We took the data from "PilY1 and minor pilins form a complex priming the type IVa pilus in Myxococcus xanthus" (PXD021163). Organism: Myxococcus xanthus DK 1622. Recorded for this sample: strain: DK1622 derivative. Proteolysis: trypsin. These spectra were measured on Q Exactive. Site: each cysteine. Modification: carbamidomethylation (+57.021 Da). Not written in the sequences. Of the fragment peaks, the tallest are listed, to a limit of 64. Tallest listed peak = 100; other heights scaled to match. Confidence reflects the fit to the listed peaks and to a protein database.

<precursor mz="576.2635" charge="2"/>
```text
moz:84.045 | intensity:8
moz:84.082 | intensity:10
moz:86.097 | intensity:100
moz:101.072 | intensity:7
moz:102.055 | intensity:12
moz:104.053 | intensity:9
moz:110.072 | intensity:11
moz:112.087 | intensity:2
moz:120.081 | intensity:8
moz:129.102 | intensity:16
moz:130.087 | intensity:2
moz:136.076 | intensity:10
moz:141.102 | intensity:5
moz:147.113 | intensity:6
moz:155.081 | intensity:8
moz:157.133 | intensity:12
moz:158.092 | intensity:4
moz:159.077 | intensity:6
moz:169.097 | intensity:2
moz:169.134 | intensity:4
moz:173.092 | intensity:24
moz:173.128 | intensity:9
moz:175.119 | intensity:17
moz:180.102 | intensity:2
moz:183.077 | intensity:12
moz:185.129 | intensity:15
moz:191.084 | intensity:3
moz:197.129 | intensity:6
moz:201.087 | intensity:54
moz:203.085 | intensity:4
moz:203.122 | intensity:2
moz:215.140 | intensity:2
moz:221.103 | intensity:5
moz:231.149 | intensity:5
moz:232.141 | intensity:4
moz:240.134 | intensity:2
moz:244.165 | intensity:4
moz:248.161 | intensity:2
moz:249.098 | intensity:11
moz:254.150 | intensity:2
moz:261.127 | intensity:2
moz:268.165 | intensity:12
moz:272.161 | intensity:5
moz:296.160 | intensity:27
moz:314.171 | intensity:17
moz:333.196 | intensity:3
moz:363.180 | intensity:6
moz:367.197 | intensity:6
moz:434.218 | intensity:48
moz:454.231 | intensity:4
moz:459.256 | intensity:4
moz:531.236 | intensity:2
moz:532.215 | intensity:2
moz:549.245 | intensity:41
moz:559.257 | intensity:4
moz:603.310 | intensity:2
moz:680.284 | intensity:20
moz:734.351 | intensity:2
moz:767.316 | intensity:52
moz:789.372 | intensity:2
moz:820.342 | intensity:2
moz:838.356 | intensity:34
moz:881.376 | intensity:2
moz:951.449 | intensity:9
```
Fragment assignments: 84.045 imm(E-18); 86.097 imm(L/I); 102.055 a1; 104.053 imm(M); 112.087 imm(R-17); 157.133 AL-28 internal; 158.092 y1-17; 159.077 AS internal; 173.092 a2; 175.119 y1; 183.077 b2-18; 185.129 AL internal; 201.087 b2; 203.085 AM internal; 232.141 y2; 254.150 LAS-18 internal; 272.161 LAS internal; 296.160 b3-18; 314.171 b3; 363.180 y3; 367.197 b4-18; 434.218 y4; 454.231 b5-18; 532.215 y5-17; 549.245 y5; 680.284 y6; 767.316 y7; 820.342 y8-18; 838.356 y8; 951.449 y9
Proposed sequence: EALASMN[Deamidated]AMGR - secure, 99%
PTMs: deamidation on N7
Theoretical neutral mass: 1150.5111 Da
Precursor mass error: +1.2 ppm
Matched intensity: 76%
Cleavages seen: 9 of 10
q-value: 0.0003
Protein match: NAD-dependent epimerase/dehydratase family protein (MXAN_1416, Q1DCF0)
Residues: 208-218
Order taken from the database: E1-A2